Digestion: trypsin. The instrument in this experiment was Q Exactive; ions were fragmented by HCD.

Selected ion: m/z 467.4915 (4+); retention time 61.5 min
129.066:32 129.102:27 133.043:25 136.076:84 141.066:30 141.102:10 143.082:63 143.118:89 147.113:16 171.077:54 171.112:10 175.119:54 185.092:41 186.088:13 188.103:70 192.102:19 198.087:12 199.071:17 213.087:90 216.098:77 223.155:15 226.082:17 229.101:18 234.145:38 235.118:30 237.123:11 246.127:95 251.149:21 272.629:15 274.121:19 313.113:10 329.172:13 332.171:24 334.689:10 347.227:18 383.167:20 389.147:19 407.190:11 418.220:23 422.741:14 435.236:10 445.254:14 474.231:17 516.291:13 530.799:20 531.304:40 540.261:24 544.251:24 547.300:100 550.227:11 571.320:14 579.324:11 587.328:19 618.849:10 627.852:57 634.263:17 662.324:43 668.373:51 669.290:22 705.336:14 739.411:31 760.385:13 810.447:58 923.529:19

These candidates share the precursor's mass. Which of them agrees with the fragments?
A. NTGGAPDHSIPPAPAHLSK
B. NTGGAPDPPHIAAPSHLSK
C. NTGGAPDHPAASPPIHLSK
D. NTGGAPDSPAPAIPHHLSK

B
Per candidate, the matched b and y ions number 5 for A, 13 for B, 5 for C and 5 for D.

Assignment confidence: 99%
Fragment assignments: 216.098 -> b2, 188.103 -> a2, 810.447 -> y8, 627.852 -> y12^2, 668.373 -> y6, 234.145 -> y2, 739.411 -> y7, 129.102 -> y1-H2O, 332.171 -> internal PPH, 544.251 -> internal PDPPH, 383.167 -> b5-H2O, 530.799 -> y10^2, 923.529 -> y9, 587.328 -> internal PPHIAA, 347.227 -> y3, 199.071 -> b2-NH3, 147.113 -> y1, 571.320 -> y5, 445.254 -> internal PPHI, 186.088 -> internal GGA, 516.291 -> internal PPHIA, 198.087 -> b2-H2O, 579.324 -> y11^2, 407.190 -> internal PDPP, 313.113 -> b4-NH3, 334.689 -> y6^2, 435.236 -> internal PSHL, 618.849 -> y12-H2O^2